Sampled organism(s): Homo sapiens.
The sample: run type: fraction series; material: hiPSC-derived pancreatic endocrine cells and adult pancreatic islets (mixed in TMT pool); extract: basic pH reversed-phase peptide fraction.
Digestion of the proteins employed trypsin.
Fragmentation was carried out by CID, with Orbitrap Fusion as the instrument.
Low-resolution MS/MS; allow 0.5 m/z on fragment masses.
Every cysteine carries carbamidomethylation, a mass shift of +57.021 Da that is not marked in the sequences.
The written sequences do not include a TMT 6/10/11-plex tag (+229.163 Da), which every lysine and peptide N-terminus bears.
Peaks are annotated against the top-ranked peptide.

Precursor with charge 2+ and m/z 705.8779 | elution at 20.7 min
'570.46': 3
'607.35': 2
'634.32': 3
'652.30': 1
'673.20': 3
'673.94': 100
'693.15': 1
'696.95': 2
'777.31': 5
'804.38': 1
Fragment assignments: 607.35: y3 +CAK, 777.31: y5 +AV, 634.32: b4, 804.38: b6 +AV
Peptide: AAM[Oxidation]DAVCAK, 90%
Elemental formula: C53[13C]8H105N13[15N]2O18S2
Mass error: -0.0 ppm
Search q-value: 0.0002
Source protein: N-alpha-acetyltransferase 40 (NAA40, Q86UY6)
Neutral mass: 1409.741 Da
Order not fixed by the main ion series: A1-D4, A5-V6, C7-K9